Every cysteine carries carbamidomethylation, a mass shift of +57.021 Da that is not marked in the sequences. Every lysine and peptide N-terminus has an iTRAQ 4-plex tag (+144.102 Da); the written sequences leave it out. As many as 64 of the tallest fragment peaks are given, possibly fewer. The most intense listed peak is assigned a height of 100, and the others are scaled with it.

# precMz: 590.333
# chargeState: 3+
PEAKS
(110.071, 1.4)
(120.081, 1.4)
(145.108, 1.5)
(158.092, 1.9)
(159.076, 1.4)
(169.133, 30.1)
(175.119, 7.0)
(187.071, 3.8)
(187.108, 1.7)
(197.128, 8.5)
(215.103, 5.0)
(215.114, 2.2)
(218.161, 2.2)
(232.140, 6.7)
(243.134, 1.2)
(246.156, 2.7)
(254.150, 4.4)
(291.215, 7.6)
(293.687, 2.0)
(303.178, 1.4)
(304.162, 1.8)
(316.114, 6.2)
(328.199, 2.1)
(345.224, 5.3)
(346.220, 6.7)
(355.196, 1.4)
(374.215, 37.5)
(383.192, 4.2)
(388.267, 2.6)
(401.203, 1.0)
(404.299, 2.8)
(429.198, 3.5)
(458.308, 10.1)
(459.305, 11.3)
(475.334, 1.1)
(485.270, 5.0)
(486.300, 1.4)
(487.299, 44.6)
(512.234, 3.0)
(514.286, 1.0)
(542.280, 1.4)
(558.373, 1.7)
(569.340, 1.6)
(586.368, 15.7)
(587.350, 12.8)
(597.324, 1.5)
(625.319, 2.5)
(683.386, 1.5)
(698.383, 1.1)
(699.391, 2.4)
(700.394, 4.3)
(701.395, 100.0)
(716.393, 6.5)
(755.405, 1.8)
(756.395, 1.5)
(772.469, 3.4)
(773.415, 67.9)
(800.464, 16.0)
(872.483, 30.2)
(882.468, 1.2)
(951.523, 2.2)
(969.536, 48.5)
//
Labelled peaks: 701.395 -> b6, 773.415 -> y7, 969.536 -> y9, 487.299 -> b4, 374.215 -> b3, 872.483 -> y8, 169.133 -> int(VP-CO), 800.464 -> b7, 586.368 -> b5, 587.350 -> y5, 459.305 -> a4, 458.308 -> y4, 197.128 -> int(VP), 175.119 -> y1, 232.140 -> y2, 346.220 -> a3, 716.393 -> y6, 316.114 -> int(GEE), 345.224 -> y3, 215.103 -> int(VD), 485.270 -> y9++, 254.150 -> int(PVG), 383.192 -> int(PVGE), 187.071 -> int(GE), 429.198 -> int(GEEL), 772.469 -> a7, 512.234 -> int(PVGEE), 246.156 -> b1, 625.319 -> int(PVGEEL), 951.523 -> y9-H2O, 215.114 -> y2-NH3, 218.161 -> a1, 328.199 -> y3-NH3, 158.092 -> y1-NH3, 755.405 -> y7-H2O, 558.373 -> a5, 187.108 -> int(VD-CO), 569.340 -> y5-H2O, 145.108 -> whole tag, 683.386 -> b6-H2O, 756.395 -> y7-NH3, 303.178 -> b2, 159.076 -> int(GE-CO), 243.134 -> int(EL)
Possible sequences:
#1 TGAIVDVPVGEELLGR: high, 99%
Chemical formula: C75[13C]3H133N20[15N]O25
Explained intensity: 93%
Bond coverage: 15 of 15
Protein match: ATP synthase F(1) complex subunit alpha, mitochondrial (Atp5f1a, Q03265)
Location: 134-149
Taxon: Mus musculus

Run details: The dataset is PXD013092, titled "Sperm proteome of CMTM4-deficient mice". organism=Mus musculus. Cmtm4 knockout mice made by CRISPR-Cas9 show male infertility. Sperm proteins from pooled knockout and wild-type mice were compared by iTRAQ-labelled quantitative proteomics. Recorded for this sample: material: sperm; itraq mix: Cmtm4 knockout and wild type. Proteolytic enzyme: trypsin. The experiment used Q Exactive as its mass spectrometer.